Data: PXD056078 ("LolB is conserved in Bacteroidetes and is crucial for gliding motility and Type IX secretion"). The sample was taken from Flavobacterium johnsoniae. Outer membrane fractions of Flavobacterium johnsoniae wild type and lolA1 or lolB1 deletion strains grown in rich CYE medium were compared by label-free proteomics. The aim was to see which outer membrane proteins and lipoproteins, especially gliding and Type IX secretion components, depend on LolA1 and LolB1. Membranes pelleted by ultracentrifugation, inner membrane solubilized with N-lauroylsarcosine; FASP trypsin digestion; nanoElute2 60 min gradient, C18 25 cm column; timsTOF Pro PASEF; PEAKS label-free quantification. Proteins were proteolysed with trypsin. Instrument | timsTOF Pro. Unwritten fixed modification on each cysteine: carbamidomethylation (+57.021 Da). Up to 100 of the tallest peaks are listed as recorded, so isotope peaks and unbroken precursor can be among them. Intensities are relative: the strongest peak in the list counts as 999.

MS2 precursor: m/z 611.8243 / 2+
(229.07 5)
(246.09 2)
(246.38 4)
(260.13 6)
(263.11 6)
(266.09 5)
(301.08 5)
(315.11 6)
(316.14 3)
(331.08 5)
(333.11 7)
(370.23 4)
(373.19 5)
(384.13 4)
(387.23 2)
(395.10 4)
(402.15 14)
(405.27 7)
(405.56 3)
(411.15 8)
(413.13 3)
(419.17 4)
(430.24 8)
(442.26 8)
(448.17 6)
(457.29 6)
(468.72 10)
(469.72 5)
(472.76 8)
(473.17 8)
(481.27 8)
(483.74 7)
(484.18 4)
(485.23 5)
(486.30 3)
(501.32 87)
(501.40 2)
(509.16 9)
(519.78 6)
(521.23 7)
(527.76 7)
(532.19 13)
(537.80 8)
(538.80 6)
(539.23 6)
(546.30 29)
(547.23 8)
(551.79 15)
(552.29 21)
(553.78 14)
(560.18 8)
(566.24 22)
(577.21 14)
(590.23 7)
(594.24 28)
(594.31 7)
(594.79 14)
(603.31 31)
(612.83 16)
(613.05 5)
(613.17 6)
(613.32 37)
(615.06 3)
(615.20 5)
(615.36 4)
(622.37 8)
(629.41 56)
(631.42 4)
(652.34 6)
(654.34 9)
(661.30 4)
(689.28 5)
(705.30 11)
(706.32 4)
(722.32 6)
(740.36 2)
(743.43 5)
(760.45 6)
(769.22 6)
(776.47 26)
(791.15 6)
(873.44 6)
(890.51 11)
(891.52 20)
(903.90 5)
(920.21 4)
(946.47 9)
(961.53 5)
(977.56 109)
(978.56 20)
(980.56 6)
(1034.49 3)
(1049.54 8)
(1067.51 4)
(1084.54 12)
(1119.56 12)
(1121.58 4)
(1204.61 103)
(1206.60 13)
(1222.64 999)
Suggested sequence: MNSNFKPTKR 99%
Mods: none
Chemical formula: C52H87N17O15S
Monoisotopic mass: 1221.6288 Da
Precursor mass error: +4.3 ppm
Intensity explained: 68%
Bonds covered: 6 of 9
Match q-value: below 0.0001
Protein's organism: Flavobacterium johnsoniae
Assigned peaks:
* 229.07 = b_2-17
* 246.09 = b_2
* 315.11 = b_3-18
* 387.23 = y_3-17
* 501.32 = y_4
* 537.80 = y_9-17^2
* 546.30 = y_9^2
* 566.24 = a_5
* 577.21 = b_5-17
* 594.24 = b_5
* 603.31 = precursor-17^2
* 629.41 = y_5
* 705.30 = b_6-17
* 722.32 = b_6
* 776.47 = y_6
* 890.51 = y_7
* 977.56 = y_8
* 978.56 = y_8+i
* 1222.64 = precursor